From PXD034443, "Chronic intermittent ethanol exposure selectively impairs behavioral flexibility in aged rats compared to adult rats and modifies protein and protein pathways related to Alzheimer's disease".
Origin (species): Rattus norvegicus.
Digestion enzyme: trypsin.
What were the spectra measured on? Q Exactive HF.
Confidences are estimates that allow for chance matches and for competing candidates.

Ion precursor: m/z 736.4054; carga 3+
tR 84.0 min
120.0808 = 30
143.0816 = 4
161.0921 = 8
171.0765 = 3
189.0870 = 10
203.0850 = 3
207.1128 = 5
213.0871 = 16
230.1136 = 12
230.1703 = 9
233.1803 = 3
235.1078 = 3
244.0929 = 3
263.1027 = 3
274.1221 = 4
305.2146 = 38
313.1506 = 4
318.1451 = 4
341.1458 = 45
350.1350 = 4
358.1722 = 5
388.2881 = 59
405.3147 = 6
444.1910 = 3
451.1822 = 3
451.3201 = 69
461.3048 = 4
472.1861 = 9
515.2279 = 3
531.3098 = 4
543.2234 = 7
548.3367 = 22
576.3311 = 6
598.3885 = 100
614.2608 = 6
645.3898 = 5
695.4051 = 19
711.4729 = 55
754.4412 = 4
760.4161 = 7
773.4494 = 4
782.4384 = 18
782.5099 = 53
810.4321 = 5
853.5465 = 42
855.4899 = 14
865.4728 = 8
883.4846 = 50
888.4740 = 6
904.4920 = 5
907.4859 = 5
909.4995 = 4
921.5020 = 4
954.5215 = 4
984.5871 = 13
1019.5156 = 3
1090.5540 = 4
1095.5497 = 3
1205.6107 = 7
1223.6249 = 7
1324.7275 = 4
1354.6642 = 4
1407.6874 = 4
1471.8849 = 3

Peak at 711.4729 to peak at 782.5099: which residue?
Observed 71.0370, residue mass 71.0371, matched to alanine (A).

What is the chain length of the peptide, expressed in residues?
14 residues.

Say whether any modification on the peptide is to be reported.
Yes. Modification entry: a TMTpro tag on K5 and a TMTpro tag on K14.

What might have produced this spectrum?
TSFDK[TMTpro]PDQMAALFK[TMTpro]
Confidence: very strong

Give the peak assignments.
[(451.3201, "y1"), (598.3885, "y2"), (711.4729, "y3"), (782.5099, "y4"), (853.5465, "y5"), (984.5871, "y6"), (1324.7275, "y9"), (189.0870, "b2"), (451.1822, "b4"), (883.4846, "b5"), (1223.6249, "b8"), (1354.6642, "b9"), (171.0765, "b2-18"), (318.1451, "b3-18"), (865.4728, "b5-18"), (1205.6107, "b8-18"), (1407.6874, "b10-18"), (161.0921, "a2"), (855.4899, "a5"), (143.0816, "internal AA"), (203.0850, "internal MA"), (207.1128, "internal SF-28"), (213.0871, "internal PD"), (235.1078, "internal SF"), (244.0929, "internal DQ"), (263.1027, "internal FD"), (274.1221, "internal MAA"), (341.1458, "internal PDQ"), (350.1350, "internal SFD"), (472.1861, "internal PDQM"), (543.2234, "internal PDQMA"), (548.3367, "internal DK[TMTpro]"), (614.2608, "internal PDQMAA"), (645.3898, "internal DK[TMTpro]P"), (695.4051, "internal FDK[TMTpro]"), (760.4161, "internal DK[TMTpro]PD"), (773.4494, "internal K[TMTpro]PDQ"), (782.4384, "internal SFDK[TMTpro]"), (120.0808, "Imm-F"), (305.2146, "whole tag")]